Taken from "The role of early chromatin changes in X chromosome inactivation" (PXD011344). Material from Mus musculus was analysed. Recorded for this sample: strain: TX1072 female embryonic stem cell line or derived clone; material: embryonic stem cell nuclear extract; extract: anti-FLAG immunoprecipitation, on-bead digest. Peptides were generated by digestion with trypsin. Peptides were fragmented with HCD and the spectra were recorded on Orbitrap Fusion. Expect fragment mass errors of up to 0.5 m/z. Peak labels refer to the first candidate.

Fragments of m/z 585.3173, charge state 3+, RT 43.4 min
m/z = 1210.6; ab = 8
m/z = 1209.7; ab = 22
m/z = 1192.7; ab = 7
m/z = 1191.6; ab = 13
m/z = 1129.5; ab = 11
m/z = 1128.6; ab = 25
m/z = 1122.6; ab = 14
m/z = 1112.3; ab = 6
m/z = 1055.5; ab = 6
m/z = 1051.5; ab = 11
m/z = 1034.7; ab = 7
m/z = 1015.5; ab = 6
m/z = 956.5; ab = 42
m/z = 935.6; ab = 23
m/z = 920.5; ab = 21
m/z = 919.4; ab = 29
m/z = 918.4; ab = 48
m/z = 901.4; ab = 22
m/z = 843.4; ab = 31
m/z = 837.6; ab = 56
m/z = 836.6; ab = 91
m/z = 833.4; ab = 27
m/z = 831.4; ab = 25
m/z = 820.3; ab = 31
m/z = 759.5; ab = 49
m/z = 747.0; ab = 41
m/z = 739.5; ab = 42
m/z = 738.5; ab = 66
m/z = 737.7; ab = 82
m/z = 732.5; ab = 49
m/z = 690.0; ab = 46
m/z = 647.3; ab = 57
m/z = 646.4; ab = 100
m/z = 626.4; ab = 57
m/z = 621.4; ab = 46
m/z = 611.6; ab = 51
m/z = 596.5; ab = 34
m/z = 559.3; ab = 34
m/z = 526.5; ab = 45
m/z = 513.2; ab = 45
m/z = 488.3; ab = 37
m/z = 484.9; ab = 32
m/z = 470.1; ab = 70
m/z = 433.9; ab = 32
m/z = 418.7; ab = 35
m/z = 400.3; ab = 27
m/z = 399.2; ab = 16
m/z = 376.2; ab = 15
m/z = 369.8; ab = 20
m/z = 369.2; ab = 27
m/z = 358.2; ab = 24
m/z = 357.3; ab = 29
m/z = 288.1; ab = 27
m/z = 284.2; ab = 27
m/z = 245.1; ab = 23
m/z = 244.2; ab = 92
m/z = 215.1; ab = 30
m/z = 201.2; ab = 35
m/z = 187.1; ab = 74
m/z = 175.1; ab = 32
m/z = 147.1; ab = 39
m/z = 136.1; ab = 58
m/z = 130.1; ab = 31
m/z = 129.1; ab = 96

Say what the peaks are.
175.1 -> y1 | 400.3 -> y3 | 513.2 -> y4 | 626.4 -> y5 | 739.5 -> y6 | 836.6 -> y7 | 418.7 -> y7++ | 357.3 -> b3 | 831.4 -> b8 | 918.4 -> b9 | 1015.5 -> b10 | 1128.6 -> b11 | 621.4 -> b12++ | 1122.6 -> y10-H2O | 129.1 -> a1 | 837.6 -> y7 13C | 919.4 -> b9 13C | 1129.5 -> b11 13C

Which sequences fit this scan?
RAELSGNCSPLLIQPR (prob. 99%)